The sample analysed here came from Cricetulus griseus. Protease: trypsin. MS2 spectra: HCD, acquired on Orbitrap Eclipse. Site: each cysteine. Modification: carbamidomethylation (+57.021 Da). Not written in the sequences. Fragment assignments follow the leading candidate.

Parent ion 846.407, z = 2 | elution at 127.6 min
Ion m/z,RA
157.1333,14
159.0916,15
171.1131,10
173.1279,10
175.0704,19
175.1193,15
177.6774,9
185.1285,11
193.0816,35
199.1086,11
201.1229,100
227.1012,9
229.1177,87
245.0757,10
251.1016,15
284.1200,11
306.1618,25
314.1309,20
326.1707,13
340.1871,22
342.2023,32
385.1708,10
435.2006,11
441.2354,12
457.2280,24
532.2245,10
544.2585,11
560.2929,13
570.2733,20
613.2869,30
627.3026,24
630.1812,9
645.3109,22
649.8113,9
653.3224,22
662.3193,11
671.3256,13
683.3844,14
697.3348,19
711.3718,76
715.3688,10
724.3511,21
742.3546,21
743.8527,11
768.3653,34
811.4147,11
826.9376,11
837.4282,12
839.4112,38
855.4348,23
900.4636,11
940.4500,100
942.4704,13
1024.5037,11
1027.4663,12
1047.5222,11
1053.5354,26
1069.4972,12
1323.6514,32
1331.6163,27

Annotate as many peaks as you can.
  193.0816 y(2) +SS
  306.1618 y(3) +L
  1047.5222 y(10)
  229.1177 b(2) +DL
  342.2023 b(3) +L
  457.2280 b(4) +D
  544.2585 b(5) +S
  645.3109 b(6) +T
  742.3546 b(7) +P
  855.4348 b(8) +L
  175.0704 y(2)-H2O
  627.3026 b(6)-H2O
  724.3511 b(7)-H2O
  837.4282 b(8)-H2O
  201.1229 a(2)
  340.1871 int(PLE)
  441.2354 int(TPLE)
  570.2733 int(PLETE)
  671.3256 int(PLETET)

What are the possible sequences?
DLLDSTPLETETALSS
Certainty: 99%
Probable second peptide in the scan: ERQPTVPESLADYITAAYVEMR (3+), giving y(1) 175.1193, y(3) 435.2006, y(5) 697.3348, b(6) 711.3718, y(6) 768.3653, y(7) 839.4112, y(8) 940.4500, b(9) 1024.5037, y(9) 1053.5354, b(12) 1323.6514